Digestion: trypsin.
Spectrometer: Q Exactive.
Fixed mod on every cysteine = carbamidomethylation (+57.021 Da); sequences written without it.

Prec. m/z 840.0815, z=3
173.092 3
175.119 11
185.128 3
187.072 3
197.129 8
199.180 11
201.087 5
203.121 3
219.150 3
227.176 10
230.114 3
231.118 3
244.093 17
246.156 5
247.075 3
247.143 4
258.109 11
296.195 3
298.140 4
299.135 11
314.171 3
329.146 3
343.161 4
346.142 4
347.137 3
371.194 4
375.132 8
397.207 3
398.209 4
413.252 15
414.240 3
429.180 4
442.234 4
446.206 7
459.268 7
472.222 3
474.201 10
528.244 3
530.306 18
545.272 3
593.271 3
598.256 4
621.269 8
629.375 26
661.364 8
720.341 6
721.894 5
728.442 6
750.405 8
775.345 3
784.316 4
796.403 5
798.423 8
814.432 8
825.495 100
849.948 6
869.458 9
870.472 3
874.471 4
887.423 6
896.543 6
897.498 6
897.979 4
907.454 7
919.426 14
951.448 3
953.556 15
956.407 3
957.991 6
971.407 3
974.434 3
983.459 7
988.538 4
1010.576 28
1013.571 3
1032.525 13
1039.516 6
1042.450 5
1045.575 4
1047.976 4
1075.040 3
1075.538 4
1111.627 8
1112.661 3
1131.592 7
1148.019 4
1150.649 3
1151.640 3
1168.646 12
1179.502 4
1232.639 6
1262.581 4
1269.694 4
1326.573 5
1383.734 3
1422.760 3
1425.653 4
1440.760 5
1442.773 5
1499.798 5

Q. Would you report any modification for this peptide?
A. No, there is none to report.

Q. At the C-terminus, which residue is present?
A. Residue: arginine (R).

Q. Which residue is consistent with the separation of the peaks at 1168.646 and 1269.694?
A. Measured gap 101.048 versus residue mass 101.048: a match to threonine (T).

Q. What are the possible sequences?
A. GADMVFVTAGEGGGTGTGGAPVVANVAR
How sure: 99%

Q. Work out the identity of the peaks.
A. 175.12 y1+ +R, 246.16 y2+ +A, 459.27 y4+ +NV, 530.31 y5+ +A, 629.38 y6+ +V, 728.44 y7+ +V, 825.50 y8+ +P, 413.25 y8++, 953.56 y10+ +GA, 1010.58 y11+ +G, 1111.63 y12+ +T, 1168.65 y13+ +G, 1269.69 y14+ +T, 1383.73 y16+ +GG, 1440.76 y17+ +G, 244.09 b3+ +GAD, 375.13 b4+ +M, 474.20 b5+ +V, 621.27 b6+ +F, 720.34 b7+ +V, 1422.76 y17-H2O+, 347.14 a4+, 446.21 a5+, 173.09 int TA, 187.07 int AD, 197.13 int PV, 203.12 int MV-CO, 219.15 int VF-CO, 230.11 int TAG, 231.12 int MV, 247.08 int DM, 247.14 int VF, 296.20 int PVV, 346.14 int DMV
Further peaks fit a co-eluting peptide: GAELAYTDAGAGPLTVYAHGLTQSR (3+), giving 258.11 b3+, 371.19 b4+, 442.23 b5+, 661.36 y6+, 798.42 y7+, 869.46 y8+, 1032.53 y9+, 1131.59 y10+, 1232.64 y11+, 1442.77 y13+, 1499.80 y14+